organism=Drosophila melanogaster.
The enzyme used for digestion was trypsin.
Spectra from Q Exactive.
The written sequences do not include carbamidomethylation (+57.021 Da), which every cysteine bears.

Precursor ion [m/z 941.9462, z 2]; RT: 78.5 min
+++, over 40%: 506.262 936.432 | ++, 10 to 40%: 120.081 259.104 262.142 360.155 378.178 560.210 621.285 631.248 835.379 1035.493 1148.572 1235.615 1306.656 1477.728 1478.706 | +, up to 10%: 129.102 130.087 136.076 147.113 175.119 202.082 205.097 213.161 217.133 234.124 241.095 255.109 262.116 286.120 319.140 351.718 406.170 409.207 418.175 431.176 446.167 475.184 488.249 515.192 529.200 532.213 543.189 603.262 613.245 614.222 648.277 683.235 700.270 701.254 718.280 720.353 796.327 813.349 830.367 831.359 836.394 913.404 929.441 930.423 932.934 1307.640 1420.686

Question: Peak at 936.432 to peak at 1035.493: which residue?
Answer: Difference 99.061, in line with valine (V) (residue mass 99.068).

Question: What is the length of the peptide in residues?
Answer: The peptide has 18 residues.

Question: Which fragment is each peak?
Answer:
* 147.113 = y1
* 262.142 = y2
* 409.207 = y3
* 506.262 = y4
* 621.285 = y5
* 720.353 = y6
* 835.379 = y7
* 936.432 = y8
* 1035.493 = y9
* 1148.572 = y10
* 1235.615 = y11
* 1306.656 = y12
* 1420.686 = y13
* 1477.728 = y14
* 259.104 = b3
* 406.170 = b4
* 648.277 = b7
* 129.102 = y1-H2O
* 130.087 = y1-NH3
* 488.249 = y4-H2O
* 241.095 = b3-H2O
* 446.167 = b5-NH3
* 560.210 = b6-NH3
* 631.248 = b7-NH3
* 718.280 = b8-NH3
* 830.367 = b9-H2O
* 831.359 = b9-NH3
* 929.441 = b10-H2O
* 930.423 = b10-NH3
* 378.178 = a4
* 932.934 = precursor-H2O^2
* 202.082 = SN internal
* 205.097 = FG internal
* 213.161 = LV internal
* 234.124 = NF-CO internal
* 262.116 = NF internal
* 319.140 = NFG internal
* 360.155 = DPF internal
* 431.176 = TDVD internal
* 475.184 = DPFD internal
* 120.081 = imm F

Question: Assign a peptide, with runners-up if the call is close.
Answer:
* GSNFGNASLVTDVDPFDK [0.99]

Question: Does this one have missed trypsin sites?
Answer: No missed sites.

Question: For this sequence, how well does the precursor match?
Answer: Calculation gives m/z 941.9445, hence an error of +1.8 ppm.

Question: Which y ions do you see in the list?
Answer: y1, y2, y3, y4, y5, y6, y7, y8, y9, y10, y11, y12, y13 and y14.

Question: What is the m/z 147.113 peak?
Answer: m/z 147.113 represents y1, namely the last residue (K), charge 1+.